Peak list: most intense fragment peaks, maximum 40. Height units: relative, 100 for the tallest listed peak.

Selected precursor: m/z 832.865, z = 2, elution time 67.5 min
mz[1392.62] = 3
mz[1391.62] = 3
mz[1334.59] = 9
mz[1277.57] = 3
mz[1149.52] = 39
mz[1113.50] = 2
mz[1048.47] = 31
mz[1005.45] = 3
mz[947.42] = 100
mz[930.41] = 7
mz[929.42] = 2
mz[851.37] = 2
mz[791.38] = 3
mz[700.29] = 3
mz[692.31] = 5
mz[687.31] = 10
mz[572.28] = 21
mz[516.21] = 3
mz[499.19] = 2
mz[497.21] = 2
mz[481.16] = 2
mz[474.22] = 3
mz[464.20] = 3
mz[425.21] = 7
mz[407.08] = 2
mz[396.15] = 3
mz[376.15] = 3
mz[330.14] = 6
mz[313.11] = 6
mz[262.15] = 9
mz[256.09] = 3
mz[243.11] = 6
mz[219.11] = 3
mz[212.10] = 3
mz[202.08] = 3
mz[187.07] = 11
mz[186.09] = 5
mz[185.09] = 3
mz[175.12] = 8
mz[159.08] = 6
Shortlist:
#1 GESGGQTTPYDFYSR (almost certain)
PTMs: none | Calculated monoisotopic mass: 1663.7114 Da | Share of listed intensity explained: 86% | Bond coverage: 12 of 14 | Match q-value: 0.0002 | Order taken from the database: G1-E2, P9-Y10
Peaks accounted for:
mz[1392.62] = 3 = y12+ 13C
mz[1391.62] = 3 = y12+
mz[1334.59] = 9 = y11+
mz[1277.57] = 3 = y10+
mz[1149.52] = 39 = y9+
mz[1113.50] = 2 = unassigned
mz[1048.47] = 31 = y8+
mz[1005.45] = 3 = unassigned
mz[947.42] = 100 = y7+
mz[930.41] = 7 = unassigned
mz[929.42] = 2 = y7-H2O+
mz[851.37] = 2 = unassigned
mz[791.38] = 3 = unassigned
mz[700.29] = 3 = b8-H2O+
mz[692.31] = 5 = unassigned
mz[687.31] = 10 = y5+
mz[572.28] = 21 = y4+
mz[516.21] = 3 = unassigned
mz[499.19] = 2 = unassigned
mz[497.21] = 2 = unassigned
mz[481.16] = 2 = unassigned
mz[474.22] = 3 = y7++
mz[464.20] = 3 = unassigned
mz[425.21] = 7 = y3+
mz[407.08] = 2 = unassigned
mz[396.15] = 3 = unassigned
mz[376.15] = 3 = PYD internal
mz[330.14] = 6 = SGGQ internal
mz[313.11] = 6 = b4-H2O+
mz[262.15] = 9 = y2+
mz[256.09] = 3 = b3-H2O+
mz[243.11] = 6 = GGQ internal
mz[219.11] = 3 = unassigned
mz[212.10] = 3 = unassigned
mz[202.08] = 3 = SGG internal
mz[187.07] = 11 = b2+
mz[186.09] = 5 = GQ internal
mz[185.09] = 3 = unassigned
mz[175.12] = 8 = y1+
mz[159.08] = 6 = a2+

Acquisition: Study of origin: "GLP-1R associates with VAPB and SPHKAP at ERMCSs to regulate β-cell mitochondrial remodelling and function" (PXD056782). Organism(s): Rattus norvegicus. Conditions of this sample: material: beta cell line (insulinoma cells); extract: anti-FLAG co-immunoprecipitate, on-bead tryptic digest. Enzyme used for proteolysis: trypsin. The spectra come from Q Exactive, and fragmentation was by HCD.